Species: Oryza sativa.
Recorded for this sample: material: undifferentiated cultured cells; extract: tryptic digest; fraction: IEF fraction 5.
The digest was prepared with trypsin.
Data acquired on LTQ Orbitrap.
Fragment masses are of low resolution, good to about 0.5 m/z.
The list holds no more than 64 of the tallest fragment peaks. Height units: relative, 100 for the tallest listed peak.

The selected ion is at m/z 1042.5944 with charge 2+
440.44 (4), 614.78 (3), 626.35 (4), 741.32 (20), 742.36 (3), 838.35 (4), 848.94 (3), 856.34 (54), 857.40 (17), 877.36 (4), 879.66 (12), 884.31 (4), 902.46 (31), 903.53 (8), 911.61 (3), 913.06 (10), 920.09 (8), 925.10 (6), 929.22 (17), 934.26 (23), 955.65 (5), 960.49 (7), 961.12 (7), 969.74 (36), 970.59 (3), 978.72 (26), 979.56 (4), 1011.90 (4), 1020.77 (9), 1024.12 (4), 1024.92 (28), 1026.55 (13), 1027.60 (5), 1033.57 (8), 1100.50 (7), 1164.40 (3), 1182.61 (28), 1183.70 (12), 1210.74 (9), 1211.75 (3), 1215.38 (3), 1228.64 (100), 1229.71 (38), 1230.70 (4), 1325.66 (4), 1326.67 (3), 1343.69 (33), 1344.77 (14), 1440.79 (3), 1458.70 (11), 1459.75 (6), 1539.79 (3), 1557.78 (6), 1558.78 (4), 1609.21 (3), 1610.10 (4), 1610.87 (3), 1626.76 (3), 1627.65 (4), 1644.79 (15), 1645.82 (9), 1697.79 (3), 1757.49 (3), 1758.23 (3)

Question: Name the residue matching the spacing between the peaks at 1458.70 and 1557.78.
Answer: The observed gap, 99.08, agrees with the residue mass of valine (V), 99.07.

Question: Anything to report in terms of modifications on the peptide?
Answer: Negative.

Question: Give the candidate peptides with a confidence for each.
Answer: KVVISVDDGIRPGTTASGLAK (0.99)

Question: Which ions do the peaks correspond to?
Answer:
902.46  y10
1228.64  y13
614.78  y13²⁺
1343.69  y14
1458.70  y15
1557.78  y16
1644.79  y17
879.66  y18²⁺
929.22  y19²⁺
978.72  y20²⁺
626.35  b6
741.32  b7
856.34  b8
1026.55  b10
1182.61  b11
848.94  b17²⁺
934.26  b19²⁺
1325.66  y14-H2O
1440.79  y15-H2O
1539.79  y16-H2O
1626.76  y17-H2O
920.09  y19-H2O²⁺
838.35  b8-H2O
969.74  b20²⁺ or y20-H2O²⁺
1033.57  precursor-H2O²⁺
742.36  b7 13C
857.40  b8 13C
903.53  y10 13C
1027.60  b10 13C
1183.70  b11 13C
1229.71  y13 13C
1344.77  y14 13C
1459.75  y15 13C
1558.78  y16 13C
1645.82  y17 13C

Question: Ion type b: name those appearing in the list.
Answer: b6, b7, b8, b10, b11, b17 and b19.